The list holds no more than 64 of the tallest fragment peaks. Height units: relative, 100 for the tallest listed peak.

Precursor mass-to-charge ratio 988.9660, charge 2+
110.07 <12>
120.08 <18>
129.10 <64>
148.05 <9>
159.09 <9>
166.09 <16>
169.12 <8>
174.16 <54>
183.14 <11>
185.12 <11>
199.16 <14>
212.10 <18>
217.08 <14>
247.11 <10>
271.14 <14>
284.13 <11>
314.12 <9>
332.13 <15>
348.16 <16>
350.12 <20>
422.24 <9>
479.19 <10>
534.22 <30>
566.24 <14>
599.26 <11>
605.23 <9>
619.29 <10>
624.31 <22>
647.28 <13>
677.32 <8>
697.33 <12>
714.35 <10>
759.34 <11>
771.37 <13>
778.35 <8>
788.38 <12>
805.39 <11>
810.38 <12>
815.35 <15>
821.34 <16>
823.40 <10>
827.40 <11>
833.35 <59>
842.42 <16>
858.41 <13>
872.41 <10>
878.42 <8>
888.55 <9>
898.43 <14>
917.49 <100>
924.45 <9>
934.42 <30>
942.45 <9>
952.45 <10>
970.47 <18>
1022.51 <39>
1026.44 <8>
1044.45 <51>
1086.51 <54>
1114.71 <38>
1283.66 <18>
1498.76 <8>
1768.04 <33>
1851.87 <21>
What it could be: {"VM(ox)TMGELLPM(ox)AFGPSHLN": "probable"}
Modifications: oxidation on M2 and oxidation on M10
Calculated mass: 1975.9206 Da
Bond coverage: 7 of 17
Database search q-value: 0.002
Peak assignments: y6 624.31, y8 842.42, y10 1086.51, y14 1498.76, b2 247.11, b3 348.16, b4 479.19, b7 778.35, y10-CH4SO 1022.51, b7-CH4SO 714.35, b9-H2O 970.47, Imm-H 110.07, Imm-F 120.08

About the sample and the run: The enzyme used for digestion was trypsin.